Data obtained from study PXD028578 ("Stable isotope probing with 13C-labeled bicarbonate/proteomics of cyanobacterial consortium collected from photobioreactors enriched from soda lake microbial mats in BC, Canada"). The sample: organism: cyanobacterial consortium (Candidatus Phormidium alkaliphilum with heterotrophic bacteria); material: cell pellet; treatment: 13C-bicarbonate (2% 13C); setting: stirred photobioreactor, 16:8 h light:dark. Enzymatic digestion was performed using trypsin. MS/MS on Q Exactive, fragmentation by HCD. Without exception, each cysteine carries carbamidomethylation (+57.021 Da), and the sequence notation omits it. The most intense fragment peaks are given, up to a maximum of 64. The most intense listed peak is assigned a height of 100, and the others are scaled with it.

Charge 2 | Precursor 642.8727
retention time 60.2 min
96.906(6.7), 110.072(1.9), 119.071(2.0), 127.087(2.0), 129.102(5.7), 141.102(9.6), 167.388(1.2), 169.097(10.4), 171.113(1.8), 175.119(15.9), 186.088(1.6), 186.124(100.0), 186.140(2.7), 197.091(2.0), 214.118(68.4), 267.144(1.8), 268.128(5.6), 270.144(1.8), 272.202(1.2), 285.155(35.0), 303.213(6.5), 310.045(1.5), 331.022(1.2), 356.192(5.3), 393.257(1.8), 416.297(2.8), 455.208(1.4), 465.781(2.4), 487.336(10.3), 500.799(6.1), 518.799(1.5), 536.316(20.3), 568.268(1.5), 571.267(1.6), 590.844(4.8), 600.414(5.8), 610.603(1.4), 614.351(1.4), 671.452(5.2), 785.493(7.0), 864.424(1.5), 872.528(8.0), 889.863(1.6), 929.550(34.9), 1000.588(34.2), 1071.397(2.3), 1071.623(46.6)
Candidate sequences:
- NVAAGSNAIALKR	almost certain
PTMs: none
Calculated mass: 1283.7310 Da
Precursor error: -0.1 ppm
Intensity explained: 86%
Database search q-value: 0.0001
Neutral mass: 1283.731 Da
Residues whose order the peaks leave open: N1-V2
Fragment ions:
internal VA	171.11
y1	175.12
internal NA	186.09
a2	186.12
b2-NH3	197.09
b2	214.12
b3-H2O	267.14
b3-NH3	268.13
b3	285.16
y2	303.21
b4	356.19
y7++	393.26
y3	416.30
y4	487.34
y10++	500.80
y11++	536.32
y5	600.41
y6	671.45
y7	785.49
y8	872.53
y9	929.55
y10	1000.59
y11	1071.62